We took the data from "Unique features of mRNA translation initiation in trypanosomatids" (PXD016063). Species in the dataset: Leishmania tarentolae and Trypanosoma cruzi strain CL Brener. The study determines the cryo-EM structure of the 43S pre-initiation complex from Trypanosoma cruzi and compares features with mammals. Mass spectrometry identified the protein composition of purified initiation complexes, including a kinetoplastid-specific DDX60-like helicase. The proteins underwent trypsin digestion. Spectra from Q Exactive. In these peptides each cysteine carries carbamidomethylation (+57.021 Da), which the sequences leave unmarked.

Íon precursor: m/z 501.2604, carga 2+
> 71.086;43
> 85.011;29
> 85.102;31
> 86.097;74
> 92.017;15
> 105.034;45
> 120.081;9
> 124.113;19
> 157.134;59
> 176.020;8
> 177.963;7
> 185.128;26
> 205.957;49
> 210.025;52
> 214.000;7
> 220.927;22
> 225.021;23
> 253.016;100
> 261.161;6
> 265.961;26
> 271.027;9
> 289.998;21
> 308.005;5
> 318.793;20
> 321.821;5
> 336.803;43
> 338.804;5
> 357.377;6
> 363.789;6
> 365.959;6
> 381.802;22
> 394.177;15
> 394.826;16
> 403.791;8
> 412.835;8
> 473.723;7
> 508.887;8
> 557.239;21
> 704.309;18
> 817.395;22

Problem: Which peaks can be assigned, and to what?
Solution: 86.10: L/I immonium, 120.08: F immonium, 157.13: a2, 185.13: b2, 394.18: y3, 557.24: y4, 704.31: y5, 817.40: y6

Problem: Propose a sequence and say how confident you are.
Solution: AILFYCSK
Confidence: 0.99